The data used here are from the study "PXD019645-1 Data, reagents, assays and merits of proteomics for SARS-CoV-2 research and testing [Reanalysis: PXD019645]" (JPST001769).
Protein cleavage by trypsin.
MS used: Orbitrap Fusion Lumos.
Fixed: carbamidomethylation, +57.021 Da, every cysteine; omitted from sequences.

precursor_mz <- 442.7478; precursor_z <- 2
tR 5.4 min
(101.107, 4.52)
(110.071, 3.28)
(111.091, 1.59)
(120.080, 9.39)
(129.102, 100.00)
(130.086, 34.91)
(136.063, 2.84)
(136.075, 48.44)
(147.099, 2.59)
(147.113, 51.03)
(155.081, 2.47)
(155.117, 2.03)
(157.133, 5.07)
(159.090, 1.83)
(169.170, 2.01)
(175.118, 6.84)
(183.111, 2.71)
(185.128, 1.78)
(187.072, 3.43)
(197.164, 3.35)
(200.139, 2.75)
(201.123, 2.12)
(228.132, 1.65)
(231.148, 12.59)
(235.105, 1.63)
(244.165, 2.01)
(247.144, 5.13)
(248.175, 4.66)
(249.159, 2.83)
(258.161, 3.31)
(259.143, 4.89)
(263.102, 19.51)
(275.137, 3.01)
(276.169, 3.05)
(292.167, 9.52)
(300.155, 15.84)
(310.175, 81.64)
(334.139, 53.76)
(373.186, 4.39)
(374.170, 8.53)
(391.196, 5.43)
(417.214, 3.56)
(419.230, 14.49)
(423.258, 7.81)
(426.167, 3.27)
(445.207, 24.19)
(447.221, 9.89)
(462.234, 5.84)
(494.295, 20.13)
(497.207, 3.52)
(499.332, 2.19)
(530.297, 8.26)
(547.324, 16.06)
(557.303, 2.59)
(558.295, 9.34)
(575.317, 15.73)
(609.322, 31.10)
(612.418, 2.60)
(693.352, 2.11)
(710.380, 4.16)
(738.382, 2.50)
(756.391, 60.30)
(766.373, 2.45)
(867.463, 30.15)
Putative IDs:
* KFDAIYK - 99%
Mods: none | Molecular formula: C43H65N9O11 | Share of listed intensity explained: 83% | Cleavages seen: 6 of 6 | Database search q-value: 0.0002 | Measured neutral mass: 883.481 Da
Explained peaks: {"147.113": "y1+ +K", "310.175": "y2+ +Y", "423.258": "y3+ +I", "494.295": "y4+ +A", "609.322": "y5+ +D", "756.391": "y6+ +F", "276.169": "b2+ +KF", "391.196": "b3+ +D", "462.234": "b4+ +A", "575.317": "b5+ +I", "738.382": "b6+ +Y", "129.102": "y1-H2O+", "130.086": "y1-NH3+", "292.167": "y2-H2O+", "258.161": "b2-H2O+", "259.143": "b2-NH3+", "373.186": "b3-H2O+", "374.170": "b3-NH3+", "445.207": "b4-NH3+", "557.303": "b5-H2O+", "558.295": "b5-NH3+", "101.107": "a1+", "248.175": "a2+", "547.324": "a5+", "710.380": "a6+", "157.133": "int. AI-CO", "185.128": "int. AI", "187.072": "int. DA", "235.105": "int. FD-CO", "263.102": "int. FD", "300.155": "int. DAI", "334.139": "int. FDA", "447.221": "int. FDAI", "120.080": "immonium F", "136.075": "immonium Y"}